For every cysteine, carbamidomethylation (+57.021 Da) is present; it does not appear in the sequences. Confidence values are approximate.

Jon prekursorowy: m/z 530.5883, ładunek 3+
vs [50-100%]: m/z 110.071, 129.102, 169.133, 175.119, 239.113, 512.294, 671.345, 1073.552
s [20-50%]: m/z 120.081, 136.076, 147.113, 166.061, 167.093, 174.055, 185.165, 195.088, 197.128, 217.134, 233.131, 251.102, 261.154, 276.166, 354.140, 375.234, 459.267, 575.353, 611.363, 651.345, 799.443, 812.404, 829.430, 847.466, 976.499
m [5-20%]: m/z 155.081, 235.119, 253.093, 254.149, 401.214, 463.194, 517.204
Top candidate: THDYPFW[Dioxidation]VHVTR
Reliability: 0.90
Molecular formula: C74H100N20O20; Theoretical neutral mass: 1588.7423 Da; Error: +0.5 ppm; Explained intensity: 47%; Bond coverage: 10 of 11; Taxon: Spodoptera frugiperda; Observed mass: 1588.743 Da; Stretches of unproven order: T1-H2
Annotation:
110.071: imm H
120.081: imm F
136.076: imm Y
175.119: y1
239.113: b2
253.093: int HD
276.166: y2
354.140: b3
375.234: y3
463.194: int PFW[Dioxidation]
512.294: y4
517.204: b4
611.363: y5
812.404: y6-NH3
829.430: y6
976.499: y7
1073.552: y8

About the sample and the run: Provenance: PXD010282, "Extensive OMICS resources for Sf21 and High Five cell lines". The study covers Spodoptera frugiperda and Trichoplusia ni. Experimental condition: strain: Sf21; material: cells; extract: tryptic peptides, high pH reversed-phase prefractionated; method: MaxQuant Andromeda peak list, HCD FTMS. The proteins were cleaved with trypsin. The peak lists were processed by MaxQuant, which moves fragments of known charge to their 1+ m/z.